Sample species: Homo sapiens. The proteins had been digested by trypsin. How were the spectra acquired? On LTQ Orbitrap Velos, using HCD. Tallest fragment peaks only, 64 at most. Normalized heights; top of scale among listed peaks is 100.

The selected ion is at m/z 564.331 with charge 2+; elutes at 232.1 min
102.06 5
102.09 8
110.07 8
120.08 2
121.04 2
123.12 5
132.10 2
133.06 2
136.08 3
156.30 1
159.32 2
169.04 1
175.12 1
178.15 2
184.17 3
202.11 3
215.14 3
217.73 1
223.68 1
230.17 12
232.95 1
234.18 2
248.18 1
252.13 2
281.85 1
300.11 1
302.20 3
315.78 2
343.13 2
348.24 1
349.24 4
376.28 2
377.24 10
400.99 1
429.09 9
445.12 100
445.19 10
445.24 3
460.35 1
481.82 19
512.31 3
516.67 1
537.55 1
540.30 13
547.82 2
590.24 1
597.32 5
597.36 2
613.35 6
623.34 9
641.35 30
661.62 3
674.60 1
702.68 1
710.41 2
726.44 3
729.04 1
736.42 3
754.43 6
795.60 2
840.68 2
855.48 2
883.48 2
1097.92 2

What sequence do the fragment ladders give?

The precursor at m/z 564.331, charge 2+, has a neutral mass of 1126.647 Da.

b series | from N-terminus | start H+ (1.007):
b1 377.24: +376.23 = F with the terminal +229.16
b2 540.30: +163.06 = Y
b3 641.35: +101.05 = T
b4 754.43: +113.08 = L/I
b5 883.48: +129.05 = E
Delta (MH+ - H2O - last b): 226.16 = perhaps L/I + L/I

Combined: (tmt)-FYTLE<gap 226.16>. These steps give only the mass of each gap. Any L could be I.

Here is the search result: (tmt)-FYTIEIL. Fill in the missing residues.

The gap of 226.16 is IL, calculated 226.168.
The peptide's calculated mass is 1126.648 Da.

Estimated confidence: 98%
Peaks accounted for:
641.35 b3
540.30 b2
230.17 tag ion
377.24 b1
623.34 b3-H2O
613.35 a3
754.43 b4
102.06 imm E
349.24 a1
512.31 a2
736.42 b4-H2O
726.44 a4
136.08 imm Y
883.48 b5
120.08 imm F
132.10 y1
855.48 a5